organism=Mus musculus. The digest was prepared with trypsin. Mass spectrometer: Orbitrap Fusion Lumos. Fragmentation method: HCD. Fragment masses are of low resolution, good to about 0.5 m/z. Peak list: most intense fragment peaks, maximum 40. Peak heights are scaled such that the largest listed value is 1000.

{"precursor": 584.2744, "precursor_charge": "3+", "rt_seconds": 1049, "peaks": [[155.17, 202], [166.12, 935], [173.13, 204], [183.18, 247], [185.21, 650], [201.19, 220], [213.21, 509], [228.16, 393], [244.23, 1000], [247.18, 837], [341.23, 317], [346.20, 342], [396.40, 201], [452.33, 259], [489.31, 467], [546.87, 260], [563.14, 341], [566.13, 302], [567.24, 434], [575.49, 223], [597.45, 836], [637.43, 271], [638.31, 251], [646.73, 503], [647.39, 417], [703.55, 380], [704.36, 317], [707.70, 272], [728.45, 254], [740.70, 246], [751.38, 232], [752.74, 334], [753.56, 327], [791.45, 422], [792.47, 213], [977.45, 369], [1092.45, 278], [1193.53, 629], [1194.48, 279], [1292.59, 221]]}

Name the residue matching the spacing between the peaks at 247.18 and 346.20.
The match is valine (V): gap 99.02, residue mass 99.07.

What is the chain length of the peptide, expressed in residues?
15 amino acid residues.

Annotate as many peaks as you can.
452.33 y3+ | 567.24 y4+ | 704.36 y5+ | 791.45 y6+ | 396.40 y6++ | 977.45 y8+ | 489.31 y8++ | 1092.45 y9+ | 546.87 y9++ | 1193.53 y10+ | 597.45 y10++ | 1292.59 y11+ | 646.73 y11++ | 703.55 y12++ | 752.74 y13++ | 247.18 b2+ | 346.20 b3+ | 707.70 b13++ | 792.47 y6+ M+1 | 1194.48 y10+ M+1

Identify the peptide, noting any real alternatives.
VM(+15.99)VIVTDGESHDNYR, very strong, 99%

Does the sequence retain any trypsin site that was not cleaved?
Missed cleavages: none.